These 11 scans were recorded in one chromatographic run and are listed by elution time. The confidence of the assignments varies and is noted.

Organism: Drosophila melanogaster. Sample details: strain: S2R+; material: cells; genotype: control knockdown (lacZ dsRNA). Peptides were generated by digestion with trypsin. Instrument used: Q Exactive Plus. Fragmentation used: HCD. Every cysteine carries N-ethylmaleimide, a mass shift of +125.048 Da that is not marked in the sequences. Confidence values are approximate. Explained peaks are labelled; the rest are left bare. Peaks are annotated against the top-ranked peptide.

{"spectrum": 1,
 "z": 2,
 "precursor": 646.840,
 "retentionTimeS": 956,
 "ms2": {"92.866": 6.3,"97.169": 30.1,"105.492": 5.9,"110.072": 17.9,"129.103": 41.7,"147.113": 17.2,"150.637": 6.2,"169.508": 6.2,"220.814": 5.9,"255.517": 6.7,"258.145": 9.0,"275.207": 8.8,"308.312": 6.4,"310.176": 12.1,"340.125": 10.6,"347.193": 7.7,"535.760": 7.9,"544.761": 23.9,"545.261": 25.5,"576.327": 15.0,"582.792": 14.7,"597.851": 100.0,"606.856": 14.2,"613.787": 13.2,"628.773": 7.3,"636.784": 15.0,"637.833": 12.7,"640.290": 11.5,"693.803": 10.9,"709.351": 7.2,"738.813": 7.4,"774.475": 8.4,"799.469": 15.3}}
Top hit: no reliable match
Measured neutral mass: 1291.665 Da

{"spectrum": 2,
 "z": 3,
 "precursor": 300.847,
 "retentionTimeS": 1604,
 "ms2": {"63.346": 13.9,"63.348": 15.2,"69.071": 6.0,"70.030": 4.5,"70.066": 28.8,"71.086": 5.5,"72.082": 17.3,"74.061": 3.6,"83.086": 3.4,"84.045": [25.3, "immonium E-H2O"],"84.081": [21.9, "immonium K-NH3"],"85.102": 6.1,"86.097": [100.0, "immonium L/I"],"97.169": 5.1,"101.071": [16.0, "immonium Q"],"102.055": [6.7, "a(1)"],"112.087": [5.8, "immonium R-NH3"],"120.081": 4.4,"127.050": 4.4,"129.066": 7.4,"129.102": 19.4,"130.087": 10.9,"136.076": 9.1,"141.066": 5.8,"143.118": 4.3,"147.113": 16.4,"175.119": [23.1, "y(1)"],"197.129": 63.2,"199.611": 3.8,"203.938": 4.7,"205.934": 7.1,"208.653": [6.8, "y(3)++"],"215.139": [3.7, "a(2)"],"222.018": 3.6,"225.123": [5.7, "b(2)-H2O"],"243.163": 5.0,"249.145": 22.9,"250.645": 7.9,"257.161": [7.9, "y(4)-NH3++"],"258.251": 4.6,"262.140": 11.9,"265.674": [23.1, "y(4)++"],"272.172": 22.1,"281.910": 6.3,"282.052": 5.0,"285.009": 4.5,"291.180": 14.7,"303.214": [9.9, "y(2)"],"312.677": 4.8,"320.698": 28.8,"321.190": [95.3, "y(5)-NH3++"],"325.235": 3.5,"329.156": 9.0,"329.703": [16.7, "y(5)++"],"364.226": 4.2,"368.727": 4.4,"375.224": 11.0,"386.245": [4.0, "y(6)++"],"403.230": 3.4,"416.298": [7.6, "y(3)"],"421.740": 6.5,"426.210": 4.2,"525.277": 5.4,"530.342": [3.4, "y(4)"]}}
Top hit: ELQNLKR, 90%
Measured neutral mass: 899.519 Da

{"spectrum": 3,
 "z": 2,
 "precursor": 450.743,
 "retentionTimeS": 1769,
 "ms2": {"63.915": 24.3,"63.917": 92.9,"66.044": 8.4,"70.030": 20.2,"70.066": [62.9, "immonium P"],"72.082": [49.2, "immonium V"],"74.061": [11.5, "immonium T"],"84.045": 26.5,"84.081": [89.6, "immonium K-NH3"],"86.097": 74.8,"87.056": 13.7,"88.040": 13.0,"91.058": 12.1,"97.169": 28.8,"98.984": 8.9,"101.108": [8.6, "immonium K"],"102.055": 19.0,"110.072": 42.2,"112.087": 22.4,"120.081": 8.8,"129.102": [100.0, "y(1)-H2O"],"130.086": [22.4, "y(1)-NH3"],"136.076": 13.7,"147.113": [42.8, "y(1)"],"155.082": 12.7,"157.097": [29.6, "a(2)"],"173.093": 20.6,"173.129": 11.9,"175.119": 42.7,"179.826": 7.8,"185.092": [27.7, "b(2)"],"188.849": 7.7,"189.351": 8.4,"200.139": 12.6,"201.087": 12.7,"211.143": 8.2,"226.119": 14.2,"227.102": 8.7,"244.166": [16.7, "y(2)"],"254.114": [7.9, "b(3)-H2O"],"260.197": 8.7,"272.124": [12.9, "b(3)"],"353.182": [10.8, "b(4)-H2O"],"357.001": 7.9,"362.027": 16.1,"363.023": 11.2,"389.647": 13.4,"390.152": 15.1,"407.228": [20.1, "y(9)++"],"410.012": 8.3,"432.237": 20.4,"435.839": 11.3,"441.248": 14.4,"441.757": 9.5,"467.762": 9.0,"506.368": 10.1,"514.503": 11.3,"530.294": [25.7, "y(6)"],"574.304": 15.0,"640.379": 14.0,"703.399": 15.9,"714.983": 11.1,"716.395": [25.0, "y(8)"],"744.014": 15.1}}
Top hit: SPSVGGATPK, 90%
Measured neutral mass: 899.471 Da

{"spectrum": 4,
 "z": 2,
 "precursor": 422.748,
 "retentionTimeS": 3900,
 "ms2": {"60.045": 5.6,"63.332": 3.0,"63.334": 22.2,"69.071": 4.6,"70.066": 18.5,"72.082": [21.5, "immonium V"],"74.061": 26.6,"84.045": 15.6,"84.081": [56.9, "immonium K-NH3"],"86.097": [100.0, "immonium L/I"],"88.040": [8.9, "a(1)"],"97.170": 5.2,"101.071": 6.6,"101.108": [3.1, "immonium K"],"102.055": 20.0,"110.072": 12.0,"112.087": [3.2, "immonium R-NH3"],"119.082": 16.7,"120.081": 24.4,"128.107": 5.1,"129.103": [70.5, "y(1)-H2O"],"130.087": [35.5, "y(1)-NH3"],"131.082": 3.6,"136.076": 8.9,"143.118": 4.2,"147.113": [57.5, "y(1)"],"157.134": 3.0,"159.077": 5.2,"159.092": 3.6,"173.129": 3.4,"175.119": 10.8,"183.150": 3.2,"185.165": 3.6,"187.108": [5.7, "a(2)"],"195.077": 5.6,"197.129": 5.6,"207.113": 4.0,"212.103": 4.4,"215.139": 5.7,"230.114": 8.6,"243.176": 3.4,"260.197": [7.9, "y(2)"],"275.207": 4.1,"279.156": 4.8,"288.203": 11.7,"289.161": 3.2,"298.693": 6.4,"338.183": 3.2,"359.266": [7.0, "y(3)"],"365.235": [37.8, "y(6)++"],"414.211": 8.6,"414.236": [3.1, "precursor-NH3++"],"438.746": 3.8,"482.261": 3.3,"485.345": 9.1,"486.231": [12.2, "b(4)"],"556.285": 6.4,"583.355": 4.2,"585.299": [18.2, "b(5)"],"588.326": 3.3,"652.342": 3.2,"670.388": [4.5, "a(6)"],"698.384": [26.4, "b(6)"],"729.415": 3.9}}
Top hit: DVRDVLK, 35%
Measured neutral mass: 843.481 Da

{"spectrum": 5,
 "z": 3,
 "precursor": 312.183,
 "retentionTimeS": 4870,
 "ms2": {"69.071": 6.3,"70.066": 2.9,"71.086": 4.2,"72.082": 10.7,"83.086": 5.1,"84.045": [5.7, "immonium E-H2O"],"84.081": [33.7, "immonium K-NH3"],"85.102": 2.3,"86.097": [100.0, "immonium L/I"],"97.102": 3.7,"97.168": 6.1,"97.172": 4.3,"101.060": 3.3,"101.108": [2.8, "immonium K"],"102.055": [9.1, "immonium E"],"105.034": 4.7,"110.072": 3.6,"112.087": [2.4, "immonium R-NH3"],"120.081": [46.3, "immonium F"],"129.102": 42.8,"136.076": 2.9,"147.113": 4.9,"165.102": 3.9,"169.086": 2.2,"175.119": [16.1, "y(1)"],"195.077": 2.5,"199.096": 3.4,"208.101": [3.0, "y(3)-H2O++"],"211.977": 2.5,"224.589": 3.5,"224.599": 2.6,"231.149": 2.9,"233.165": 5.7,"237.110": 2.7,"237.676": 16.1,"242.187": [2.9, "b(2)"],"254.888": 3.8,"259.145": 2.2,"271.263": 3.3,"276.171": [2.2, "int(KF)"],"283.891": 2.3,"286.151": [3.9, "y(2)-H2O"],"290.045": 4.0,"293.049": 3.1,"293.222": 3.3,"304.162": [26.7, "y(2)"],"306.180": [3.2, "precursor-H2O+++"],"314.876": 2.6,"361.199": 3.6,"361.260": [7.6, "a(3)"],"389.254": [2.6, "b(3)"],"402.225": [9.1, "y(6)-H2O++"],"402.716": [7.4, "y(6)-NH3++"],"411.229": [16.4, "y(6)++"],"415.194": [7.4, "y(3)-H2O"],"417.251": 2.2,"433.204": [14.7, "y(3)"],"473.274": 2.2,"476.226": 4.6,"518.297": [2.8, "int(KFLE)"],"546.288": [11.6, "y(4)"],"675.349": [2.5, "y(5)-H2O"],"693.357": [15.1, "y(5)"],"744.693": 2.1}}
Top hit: LKFLEER, 98%
Measured neutral mass: 933.527 Da

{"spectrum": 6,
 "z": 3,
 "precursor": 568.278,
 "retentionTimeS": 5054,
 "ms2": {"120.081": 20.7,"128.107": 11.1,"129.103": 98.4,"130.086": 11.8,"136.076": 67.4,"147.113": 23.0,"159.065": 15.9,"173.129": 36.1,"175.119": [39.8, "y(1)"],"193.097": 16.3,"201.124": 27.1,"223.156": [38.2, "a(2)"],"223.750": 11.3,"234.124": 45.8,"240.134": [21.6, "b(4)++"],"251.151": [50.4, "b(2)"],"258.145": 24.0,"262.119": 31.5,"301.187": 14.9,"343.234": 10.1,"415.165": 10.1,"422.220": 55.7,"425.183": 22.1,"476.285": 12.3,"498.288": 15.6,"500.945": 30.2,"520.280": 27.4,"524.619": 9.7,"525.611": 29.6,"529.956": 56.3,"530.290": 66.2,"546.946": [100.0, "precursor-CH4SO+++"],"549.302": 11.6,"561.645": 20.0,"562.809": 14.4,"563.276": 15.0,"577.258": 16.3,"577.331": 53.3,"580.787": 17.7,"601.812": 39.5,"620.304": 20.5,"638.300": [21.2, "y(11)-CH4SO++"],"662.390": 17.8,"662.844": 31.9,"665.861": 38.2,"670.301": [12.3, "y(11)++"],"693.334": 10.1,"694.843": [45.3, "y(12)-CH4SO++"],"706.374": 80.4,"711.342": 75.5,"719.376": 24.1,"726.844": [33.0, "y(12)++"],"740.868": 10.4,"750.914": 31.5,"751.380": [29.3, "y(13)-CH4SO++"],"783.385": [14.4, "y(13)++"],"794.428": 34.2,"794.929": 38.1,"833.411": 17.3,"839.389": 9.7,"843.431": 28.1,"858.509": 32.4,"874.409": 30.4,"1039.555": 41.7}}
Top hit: HLIDM[Oxidation]GMM[Oxidation]PLSNRR, 25% or HLIDM[Oxidation]GM[Oxidation]MPLSNRR, 25% or HLIDMGM[Oxidation]M[Oxidation]PLSNRR, 20%
Measured neutral mass: 1701.812 Da
Likely interfering peptide: LSGLKYPVHETTVTR/3 at m/z 567.65, with 201.12 [b(2)], 258.15 [b(3)], 476.29 [y(4)], 577.33 [y(5)], 662.39 [b(6)], 706.37 [y(6)], 843.43 [y(7)], 858.51 [b(8)], 1039.56 [y(9)]

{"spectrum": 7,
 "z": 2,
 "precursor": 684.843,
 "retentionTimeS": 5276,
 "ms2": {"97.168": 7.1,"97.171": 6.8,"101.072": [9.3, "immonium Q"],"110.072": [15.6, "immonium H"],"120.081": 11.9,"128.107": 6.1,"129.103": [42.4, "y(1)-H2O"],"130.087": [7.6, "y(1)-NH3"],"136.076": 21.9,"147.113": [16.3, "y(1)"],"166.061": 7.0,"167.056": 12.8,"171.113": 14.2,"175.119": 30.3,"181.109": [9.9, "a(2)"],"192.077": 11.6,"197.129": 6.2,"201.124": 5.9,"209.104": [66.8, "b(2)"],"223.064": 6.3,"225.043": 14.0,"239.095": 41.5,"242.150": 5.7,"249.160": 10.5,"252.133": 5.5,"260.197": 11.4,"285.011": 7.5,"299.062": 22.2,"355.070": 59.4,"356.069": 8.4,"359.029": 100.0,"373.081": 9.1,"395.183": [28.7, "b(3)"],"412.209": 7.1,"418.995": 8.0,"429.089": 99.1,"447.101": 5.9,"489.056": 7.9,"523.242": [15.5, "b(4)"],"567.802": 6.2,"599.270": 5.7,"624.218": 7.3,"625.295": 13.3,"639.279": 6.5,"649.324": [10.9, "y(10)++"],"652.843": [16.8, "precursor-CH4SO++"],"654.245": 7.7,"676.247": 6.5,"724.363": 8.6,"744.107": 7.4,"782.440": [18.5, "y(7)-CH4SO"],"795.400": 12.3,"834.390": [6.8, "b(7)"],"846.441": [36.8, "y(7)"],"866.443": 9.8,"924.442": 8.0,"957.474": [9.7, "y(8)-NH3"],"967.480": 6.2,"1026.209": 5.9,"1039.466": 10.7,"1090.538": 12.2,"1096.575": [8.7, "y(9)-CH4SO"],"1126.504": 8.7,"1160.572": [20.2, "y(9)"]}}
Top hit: AHWQPVDQLM[Oxidation]K, 80%
Measured neutral mass: 1367.671 Da

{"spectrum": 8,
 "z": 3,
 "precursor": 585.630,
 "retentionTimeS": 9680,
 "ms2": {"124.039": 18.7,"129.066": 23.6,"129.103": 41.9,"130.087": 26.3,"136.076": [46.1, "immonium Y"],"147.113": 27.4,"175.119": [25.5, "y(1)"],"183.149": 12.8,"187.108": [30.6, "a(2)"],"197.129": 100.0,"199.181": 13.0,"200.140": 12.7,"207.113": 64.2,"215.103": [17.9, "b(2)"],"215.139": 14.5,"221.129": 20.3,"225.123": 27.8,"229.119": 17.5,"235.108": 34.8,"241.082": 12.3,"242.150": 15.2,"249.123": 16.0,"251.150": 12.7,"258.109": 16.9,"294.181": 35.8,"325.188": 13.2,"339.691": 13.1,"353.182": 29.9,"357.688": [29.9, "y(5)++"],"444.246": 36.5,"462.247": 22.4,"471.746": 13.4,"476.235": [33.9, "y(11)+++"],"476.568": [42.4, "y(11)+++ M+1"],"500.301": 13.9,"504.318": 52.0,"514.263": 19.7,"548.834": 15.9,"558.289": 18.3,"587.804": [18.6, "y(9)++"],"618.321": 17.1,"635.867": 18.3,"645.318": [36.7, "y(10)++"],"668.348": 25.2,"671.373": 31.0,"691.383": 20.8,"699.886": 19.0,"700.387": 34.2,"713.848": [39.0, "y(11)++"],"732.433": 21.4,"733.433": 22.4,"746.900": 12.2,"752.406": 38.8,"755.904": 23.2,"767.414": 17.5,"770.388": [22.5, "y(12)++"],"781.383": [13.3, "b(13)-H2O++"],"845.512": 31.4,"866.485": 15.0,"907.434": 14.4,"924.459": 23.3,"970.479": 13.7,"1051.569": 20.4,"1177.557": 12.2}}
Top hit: DVIHDVVFDYYGRR with an M+1 precursor, 80%
Measured neutral mass: 1753.868 Da (M+1 peak)

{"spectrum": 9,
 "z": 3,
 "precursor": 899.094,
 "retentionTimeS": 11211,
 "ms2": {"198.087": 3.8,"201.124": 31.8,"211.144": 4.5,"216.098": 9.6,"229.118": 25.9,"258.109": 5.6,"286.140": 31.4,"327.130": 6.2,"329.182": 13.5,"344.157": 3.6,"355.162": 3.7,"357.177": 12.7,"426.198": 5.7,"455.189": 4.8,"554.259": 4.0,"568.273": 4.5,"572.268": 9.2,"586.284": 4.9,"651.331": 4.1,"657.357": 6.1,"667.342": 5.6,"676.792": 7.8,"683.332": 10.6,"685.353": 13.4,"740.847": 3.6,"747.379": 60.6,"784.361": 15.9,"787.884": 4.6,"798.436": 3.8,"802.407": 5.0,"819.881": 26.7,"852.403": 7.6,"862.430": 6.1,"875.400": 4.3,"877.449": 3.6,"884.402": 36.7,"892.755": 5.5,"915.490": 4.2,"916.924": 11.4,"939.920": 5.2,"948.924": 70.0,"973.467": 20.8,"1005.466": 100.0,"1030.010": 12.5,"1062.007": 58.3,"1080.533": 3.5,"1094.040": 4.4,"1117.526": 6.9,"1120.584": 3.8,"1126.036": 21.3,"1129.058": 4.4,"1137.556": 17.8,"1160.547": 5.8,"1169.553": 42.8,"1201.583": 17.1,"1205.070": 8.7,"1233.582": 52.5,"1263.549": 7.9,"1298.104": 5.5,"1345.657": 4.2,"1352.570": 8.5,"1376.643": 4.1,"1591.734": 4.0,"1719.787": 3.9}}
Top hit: no peptide assigned
Measured neutral mass: 2694.260 Da

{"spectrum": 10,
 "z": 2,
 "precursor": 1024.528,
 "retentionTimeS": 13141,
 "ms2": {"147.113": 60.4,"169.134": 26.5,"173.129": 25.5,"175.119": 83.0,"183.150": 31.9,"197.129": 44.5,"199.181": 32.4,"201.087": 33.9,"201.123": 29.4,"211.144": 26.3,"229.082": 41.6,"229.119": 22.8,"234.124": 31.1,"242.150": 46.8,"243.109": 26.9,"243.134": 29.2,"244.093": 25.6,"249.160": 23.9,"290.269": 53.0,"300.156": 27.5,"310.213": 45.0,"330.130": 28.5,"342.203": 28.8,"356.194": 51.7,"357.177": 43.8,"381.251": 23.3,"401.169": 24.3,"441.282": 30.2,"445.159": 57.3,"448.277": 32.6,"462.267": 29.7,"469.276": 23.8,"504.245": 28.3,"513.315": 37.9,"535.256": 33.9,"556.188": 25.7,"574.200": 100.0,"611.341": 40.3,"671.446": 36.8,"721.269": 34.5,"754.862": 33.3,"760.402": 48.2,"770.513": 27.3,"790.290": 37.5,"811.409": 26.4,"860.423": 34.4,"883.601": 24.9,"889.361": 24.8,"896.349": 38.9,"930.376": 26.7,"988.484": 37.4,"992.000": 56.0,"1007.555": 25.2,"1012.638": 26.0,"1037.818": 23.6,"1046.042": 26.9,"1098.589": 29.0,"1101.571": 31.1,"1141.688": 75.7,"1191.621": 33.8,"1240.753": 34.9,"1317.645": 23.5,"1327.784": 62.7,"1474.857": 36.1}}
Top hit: unidentified
Measured neutral mass: 2047.041 Da

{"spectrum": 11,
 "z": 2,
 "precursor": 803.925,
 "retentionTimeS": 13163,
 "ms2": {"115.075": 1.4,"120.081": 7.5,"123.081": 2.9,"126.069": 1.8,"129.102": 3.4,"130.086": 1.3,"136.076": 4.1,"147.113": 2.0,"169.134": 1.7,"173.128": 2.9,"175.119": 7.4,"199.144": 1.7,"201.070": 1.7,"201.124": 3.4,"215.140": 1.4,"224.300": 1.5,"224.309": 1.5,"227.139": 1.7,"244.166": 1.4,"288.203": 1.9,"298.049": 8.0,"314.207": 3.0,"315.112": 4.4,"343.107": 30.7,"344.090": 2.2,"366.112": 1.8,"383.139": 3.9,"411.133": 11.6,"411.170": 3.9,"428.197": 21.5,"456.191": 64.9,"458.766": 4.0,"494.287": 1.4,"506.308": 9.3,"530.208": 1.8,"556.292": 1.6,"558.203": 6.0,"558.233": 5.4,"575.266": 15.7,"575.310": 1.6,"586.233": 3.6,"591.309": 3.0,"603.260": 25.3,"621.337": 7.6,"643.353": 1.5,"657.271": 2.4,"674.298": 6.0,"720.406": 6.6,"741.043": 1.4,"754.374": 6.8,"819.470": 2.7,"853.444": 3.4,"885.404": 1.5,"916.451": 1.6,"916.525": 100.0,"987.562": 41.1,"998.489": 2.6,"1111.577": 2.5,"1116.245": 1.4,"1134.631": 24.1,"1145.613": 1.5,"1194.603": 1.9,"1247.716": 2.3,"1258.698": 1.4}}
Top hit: not identified
Measured neutral mass: 1605.835 Da